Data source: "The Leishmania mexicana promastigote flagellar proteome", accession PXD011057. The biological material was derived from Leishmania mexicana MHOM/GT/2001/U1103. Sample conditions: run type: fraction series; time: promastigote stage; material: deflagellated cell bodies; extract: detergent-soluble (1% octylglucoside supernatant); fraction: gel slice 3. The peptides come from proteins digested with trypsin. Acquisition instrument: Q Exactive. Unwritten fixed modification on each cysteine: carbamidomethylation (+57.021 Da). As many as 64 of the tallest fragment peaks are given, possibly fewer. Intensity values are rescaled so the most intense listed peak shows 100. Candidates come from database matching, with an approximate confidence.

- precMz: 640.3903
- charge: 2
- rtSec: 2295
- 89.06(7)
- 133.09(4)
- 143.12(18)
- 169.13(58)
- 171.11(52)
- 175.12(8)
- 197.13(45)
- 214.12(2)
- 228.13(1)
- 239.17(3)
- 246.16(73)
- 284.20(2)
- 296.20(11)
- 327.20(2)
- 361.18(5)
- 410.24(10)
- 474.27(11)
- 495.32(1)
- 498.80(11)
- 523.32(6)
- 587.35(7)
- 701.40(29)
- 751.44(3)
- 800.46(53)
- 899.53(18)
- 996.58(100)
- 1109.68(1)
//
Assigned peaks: 143.12 is a2; 169.13 is int PV-CO; 171.11 is b2; 175.12 is y1; 197.13 is int PV; 214.12 is int VN; 228.13 is int NI; 246.16 is y2; 284.20 is b3; 296.20 is int PVV; 327.20 is int VNI; 361.18 is y3; 410.24 is int PVVN; 474.27 is y4; 498.80 is y9(2+); 523.32 is int PVVNI; 587.35 is y5; 701.40 is y6; 800.46 is y7; 899.53 is y8; 996.58 is y9; 1109.68 is y10
First choice: VAIPVVNILDAR
ID confidence: firm
Other contenders: none in contention
PTMs: none
Molecular formula: C58H102N16O16
Precursor mass error: +0.1 ppm
Share of listed intensity explained: 97%
Bond coverage: 10 of 11
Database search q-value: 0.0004
Protein match: H(+)-exporting diphosphatase (LMXM_30_1220, E9B1S0)
Protein positions: 600-611